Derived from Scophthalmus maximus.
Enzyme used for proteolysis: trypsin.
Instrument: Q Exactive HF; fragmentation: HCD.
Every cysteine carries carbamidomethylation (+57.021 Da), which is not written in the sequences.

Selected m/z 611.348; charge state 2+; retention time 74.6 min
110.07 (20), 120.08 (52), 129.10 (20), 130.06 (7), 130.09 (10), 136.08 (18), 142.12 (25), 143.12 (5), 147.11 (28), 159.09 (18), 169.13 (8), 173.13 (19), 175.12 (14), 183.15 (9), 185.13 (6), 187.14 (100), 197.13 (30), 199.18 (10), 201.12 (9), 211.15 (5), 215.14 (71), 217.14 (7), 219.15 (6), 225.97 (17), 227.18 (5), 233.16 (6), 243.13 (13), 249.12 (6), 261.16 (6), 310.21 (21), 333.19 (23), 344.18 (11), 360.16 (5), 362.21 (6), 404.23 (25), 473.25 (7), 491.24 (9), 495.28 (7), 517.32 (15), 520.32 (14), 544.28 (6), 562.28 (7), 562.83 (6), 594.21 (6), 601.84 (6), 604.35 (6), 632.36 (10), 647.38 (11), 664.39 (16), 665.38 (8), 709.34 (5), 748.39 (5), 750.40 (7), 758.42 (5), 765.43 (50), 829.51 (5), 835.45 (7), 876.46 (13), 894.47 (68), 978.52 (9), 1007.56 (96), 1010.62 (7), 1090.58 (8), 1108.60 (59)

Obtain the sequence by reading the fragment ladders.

The precursor at m/z 611.348, charge 2+, has a neutral mass of 1220.681 Da.

y series read C-terminus first; origin at water plus a proton (19.018):
y1 147.11: +128.09 = K
y2 333.19: +186.08 = W
y3 404.23: +71.04 = A
y4 517.32: +113.09 = L/I
y5 664.39: +147.07 = F
y6 765.43: +101.04 = T
y7 894.47: +129.04 = E
y8 1007.56: +113.09 = L/I
y9 1108.60: +101.04 = T
From the final y ion to the full peptide (MH+): 113.09 = L/I

Calculated mass 1220.681 Da; matched peptide ITLETFLAWK. The masses do not tell L from I, so that choice is not read from the ladders.

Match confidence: 99%
Fragment ions:
mz,ion
147.11,y1
333.19,y2
404.23,y3
517.32,y4
664.39,y5
765.43,y6
894.47,y7
1007.56,y8
1108.60,y9
215.14,b2
129.10,y1-H2O
130.09,y1-NH3
876.46,y7-H2O
495.28,y8-H2O²⁺
1090.58,y9-H2O
197.13,b2-H2O
310.21,b3-H2O
187.14,a2
233.16,int FL-CO
243.13,int LE
249.12,int TF
261.16,int FL
344.18,int TLE
362.21,int TFL
120.08,imm(F)
159.09,imm(W)